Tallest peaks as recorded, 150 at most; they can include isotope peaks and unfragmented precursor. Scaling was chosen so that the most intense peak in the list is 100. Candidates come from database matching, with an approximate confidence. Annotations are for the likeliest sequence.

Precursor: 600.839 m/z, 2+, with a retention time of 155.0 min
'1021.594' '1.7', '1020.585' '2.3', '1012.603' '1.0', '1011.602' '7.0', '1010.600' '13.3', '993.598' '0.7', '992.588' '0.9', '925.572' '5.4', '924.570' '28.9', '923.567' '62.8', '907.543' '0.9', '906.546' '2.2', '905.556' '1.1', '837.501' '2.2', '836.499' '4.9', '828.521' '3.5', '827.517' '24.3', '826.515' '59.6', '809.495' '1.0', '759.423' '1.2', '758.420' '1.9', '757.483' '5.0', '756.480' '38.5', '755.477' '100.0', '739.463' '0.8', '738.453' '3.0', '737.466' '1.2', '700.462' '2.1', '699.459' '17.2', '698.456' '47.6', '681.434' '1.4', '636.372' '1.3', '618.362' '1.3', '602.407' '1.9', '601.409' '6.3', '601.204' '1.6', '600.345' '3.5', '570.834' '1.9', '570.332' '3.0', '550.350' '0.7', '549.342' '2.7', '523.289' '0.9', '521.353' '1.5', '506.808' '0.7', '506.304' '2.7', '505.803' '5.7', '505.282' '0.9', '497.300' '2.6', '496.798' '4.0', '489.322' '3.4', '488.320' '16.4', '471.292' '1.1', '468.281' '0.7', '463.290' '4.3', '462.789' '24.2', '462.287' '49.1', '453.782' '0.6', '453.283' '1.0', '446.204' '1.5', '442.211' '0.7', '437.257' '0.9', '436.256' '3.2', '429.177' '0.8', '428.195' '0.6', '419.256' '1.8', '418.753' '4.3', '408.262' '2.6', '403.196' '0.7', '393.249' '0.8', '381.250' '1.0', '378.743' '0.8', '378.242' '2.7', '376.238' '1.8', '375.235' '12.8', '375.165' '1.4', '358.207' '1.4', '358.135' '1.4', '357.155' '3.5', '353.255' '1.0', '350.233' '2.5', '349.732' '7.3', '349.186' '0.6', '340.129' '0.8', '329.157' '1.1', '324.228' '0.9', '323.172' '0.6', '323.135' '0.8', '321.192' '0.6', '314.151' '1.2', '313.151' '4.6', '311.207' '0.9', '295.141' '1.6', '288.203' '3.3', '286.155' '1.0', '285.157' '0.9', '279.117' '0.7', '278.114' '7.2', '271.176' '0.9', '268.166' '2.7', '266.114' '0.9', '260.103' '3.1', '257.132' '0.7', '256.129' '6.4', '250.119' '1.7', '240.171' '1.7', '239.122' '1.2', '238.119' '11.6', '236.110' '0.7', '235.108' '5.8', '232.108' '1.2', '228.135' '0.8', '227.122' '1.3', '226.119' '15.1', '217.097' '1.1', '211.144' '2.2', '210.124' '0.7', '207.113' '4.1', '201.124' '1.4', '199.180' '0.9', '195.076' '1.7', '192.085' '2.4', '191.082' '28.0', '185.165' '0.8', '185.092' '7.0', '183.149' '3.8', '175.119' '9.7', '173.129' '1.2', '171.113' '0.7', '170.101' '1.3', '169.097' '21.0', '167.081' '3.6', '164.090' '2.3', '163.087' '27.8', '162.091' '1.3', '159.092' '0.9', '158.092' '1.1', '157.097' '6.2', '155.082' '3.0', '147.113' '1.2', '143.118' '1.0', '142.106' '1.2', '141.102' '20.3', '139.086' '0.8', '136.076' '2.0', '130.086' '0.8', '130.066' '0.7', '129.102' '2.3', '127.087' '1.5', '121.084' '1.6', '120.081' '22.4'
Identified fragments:
755.477 y7
923.567 y9
826.515 y8
462.287 y9++
698.456 y6
756.480 y7 13C
924.570 y9 13C
191.082 b1
163.087 a1
827.517 y8 13C
462.789 y9++ 13C
120.081 imm. F
169.097 int(PA)
141.102 int(PA-CO)
699.459 y6 13C
488.320 y4
226.119 int(PAG)
1010.600 y10
375.235 y3
238.119 int(SPA-H2O)
175.119 y1
349.732 y6++
278.114 b2
185.092 int(SP)
1011.602 y10 13C
256.129 int(SPA)
157.097 int(SP-CO)
505.803 y10++
925.572 y9 13C2
757.483 y7 13C2
313.151 int(SPAG)
463.290 y9++ 13C2
496.798 y10-H2O++
183.149 int(PI-CO)
167.081 int(SP-H2O)
828.521 y8 13C2
357.155 b3-H2O
489.322 y4 13C
288.203 y2
436.256 int(PAGPI)
260.103 b2-H2O
738.453 y7-NH3
155.082 int(GP)
268.166 int(GPI)
506.304 y10++ 13C
549.342 int(PAGPIL)
378.242 y7++
497.300 y10-H2O++ 13C
350.233 y6++ 13C
192.085 b1 13C
164.090 a1 13C
211.144 int(PI)
906.546 y9-NH3
700.462 y6 13C2
376.238 y3 13C
250.119 a2
121.084 imm. F 13C
127.087 int(GP-CO)
446.204 b4
681.434 y6-NH3
201.124 int(LS)
358.207 y3-NH3
375.165 b3
170.101 int(PA) 13C
227.122 int(PAG) 13C
737.466 y7-H2O
173.129 int(LS-CO)
142.106 int(PA-CO) 13C
239.122 int(SPA-H2O) 13C
314.151 int(SPAG) 13C
158.092 y1-NH3
905.556 y9-H2O
471.292 y4-NH3
1012.603 y10 13C2
453.283 y9-H2O++
381.250 int(GPIL)
809.495 y8-NH3
271.176 y2-NH3
324.228 int(PIL)
907.543 y9-NH3 13C
437.257 int(PAGPI) 13C
992.588 y10-H2O
378.743 y7++ 13C
739.463 y7-NH3 13C
506.808 y10++ 13C2
993.598 y10-H2O 13C
257.132 int(SPA) 13C
550.350 int(PAGPIL) 13C
279.117 b2 13C
453.782 y9-H2O++ 13C
323.172 int(PAGP)
428.195 b4-H2O
Possible peptides:
1) (+43.01)-FSPAGPILSIR - confident, 99%
Mods: carbamylation on the N-terminus | Calculated mass: 1199.6663 Da | Bond coverage: 9 of 10 | Order taken from the database: P6-I7

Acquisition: Sample origin: Homo sapiens. Experimental condition: run type: fraction series; strain: HEK293; material: cells; dose: 250 µg peptide; fraction: 05. The enzyme used for digestion was trypsin. Fragmented using HCD.